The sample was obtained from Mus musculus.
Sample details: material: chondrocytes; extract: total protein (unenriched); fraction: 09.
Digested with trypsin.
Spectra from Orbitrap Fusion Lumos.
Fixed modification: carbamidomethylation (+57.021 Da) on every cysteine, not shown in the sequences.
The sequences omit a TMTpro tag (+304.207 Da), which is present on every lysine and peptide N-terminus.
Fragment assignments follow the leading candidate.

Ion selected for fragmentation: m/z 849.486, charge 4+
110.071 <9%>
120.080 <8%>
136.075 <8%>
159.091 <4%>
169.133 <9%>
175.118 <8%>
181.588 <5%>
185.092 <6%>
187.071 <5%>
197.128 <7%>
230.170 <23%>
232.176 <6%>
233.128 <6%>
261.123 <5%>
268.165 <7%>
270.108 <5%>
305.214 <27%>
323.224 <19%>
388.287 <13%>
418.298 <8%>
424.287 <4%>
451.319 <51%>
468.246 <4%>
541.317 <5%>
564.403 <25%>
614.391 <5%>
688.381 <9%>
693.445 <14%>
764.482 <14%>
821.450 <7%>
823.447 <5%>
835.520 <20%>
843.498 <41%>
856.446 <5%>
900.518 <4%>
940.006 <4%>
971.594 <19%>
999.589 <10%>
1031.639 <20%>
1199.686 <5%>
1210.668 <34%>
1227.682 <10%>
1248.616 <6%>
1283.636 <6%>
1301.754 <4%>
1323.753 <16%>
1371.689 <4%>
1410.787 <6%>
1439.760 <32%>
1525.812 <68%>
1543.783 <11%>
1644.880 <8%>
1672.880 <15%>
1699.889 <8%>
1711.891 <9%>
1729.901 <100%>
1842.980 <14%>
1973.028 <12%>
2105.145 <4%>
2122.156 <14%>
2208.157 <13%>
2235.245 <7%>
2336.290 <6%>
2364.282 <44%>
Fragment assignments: 451.319 [y1 +K] | 564.403 [y2 +L] | 693.445 [y3 +E] | 764.482 [y4 +A] | 835.520 [y5 +A] | 1031.639 [y7 +PV] | 418.298 [b1 +L] | 843.498 [b5] | 900.518 [b6 +G] | 999.589 [b7 +V] | 1227.682 [b9 +PM] | 1439.760 [b11 +PD] | 2122.156 [b14 +KYS] | 2235.245 [b15 +L] | 2364.282 [b16 +E] | 614.391 [b3-17] | 2105.145 [b14-17] | 971.594 [a7] | 1199.686 [a9] | 2336.290 [a16] | 169.133 [internal VP-28] | 197.128 [internal VP] | 268.165 [internal PVA] | 270.108 [internal PDG] | 468.246 [internal PVAAE] | 136.075 [Imm-Y] | 305.214 [whole tag]
Top hit: LGRPDGVPMPDKYSLEPVAAELK, probability 99%
Modified residues: only the fixed ones
Formula: C135[13C]21H255N31[15N]6O43S
Theoretical neutral mass: 3393.9152 Da
Matched intensity: 46%
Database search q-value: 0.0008
From protein: Phosphoglycerate kinase 1 (Pgk1, P09411)
Location: 64-86
Measured neutral mass: 3393.915 Da
Termini: one end was not made by the enzyme
Order taken from the database: G2-D5, P8-M9, P10-D11, K12-S14, P17-V18